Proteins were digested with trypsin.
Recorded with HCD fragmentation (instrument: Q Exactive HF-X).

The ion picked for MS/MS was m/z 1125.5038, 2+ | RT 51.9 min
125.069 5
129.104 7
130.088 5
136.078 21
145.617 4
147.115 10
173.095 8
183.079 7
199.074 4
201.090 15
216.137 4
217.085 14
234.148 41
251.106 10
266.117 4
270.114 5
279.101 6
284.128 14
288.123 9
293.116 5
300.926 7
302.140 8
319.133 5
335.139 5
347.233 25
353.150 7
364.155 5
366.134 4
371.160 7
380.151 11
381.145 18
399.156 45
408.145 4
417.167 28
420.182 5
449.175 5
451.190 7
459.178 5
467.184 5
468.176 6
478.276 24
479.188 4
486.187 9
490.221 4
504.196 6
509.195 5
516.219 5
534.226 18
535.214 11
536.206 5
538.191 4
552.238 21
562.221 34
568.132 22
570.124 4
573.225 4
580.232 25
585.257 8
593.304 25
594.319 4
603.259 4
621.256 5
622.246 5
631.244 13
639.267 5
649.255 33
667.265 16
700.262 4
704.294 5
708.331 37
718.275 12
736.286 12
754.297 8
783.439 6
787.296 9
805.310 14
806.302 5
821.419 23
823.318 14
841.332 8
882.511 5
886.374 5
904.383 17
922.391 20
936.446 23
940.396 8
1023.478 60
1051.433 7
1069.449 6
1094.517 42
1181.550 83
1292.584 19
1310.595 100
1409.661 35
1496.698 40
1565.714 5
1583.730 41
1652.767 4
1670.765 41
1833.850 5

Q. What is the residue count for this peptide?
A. Length: 21 residues.

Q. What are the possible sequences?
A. EATDYSSSVESASDIDDMLSK
Match confidence: very high, 99%

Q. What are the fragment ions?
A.
ion	m/z
y(1)-H2O	129.104
y(1)-NH3	130.088
Imm-Y	136.078
y(1)	147.115
a(2)	173.095
b(2)-H2O	183.079
int(TD-H2O)	199.074
b(2)	201.090
y(2)-H2O	216.137
int(TD)	217.085
y(2)	234.148
int(YS)	251.106
int(ATD-H2O)	270.114
int(DY)	279.101
b(3)-H2O	284.128
int(ATD)	288.123
b(3)	302.140
y(3)	347.233
int(DYS)	366.134
int(TDY)	380.151
b(4)-H2O	399.156
b(4)	417.167
int(ATDY)	451.190
int(DIDD)	459.178
int(TDYS)	467.184
y(4)	478.276
a(5)	552.238
b(5)-H2O	562.221
b(5)	580.232
y(5)	593.304
a(6)	639.267
b(6)-H2O	649.255
b(6)	667.265
y(6)	708.331
b(7)-H2O	736.286
b(7)	754.297
y(7)	821.419
b(8)-H2O	823.318
b(8)	841.332
b(9)-H2O	922.391
y(8)	936.446
b(9)	940.396
y(9)	1023.478
b(10)-H2O	1051.433
b(10)	1069.449
y(10)	1094.517
y(11)	1181.550
y(12)-H2O	1292.584
y(12)	1310.595
y(13)	1409.661
y(14)	1496.698
y(15)-H2O	1565.714
y(15)	1583.730
y(16)-H2O	1652.767
y(16)	1670.765

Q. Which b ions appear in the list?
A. b2, b3, b4, b5, b6, b7, b8, b9 and b10.

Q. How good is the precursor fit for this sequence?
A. From the calculated m/z, 1125.4837, an error of +17.8 ppm follows.

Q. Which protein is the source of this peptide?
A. Decarboxylating 6-phosphogluconate dehydrogenase (gnd, A0AB35G114, Leuconostoc gelidum), residues 38 to 58.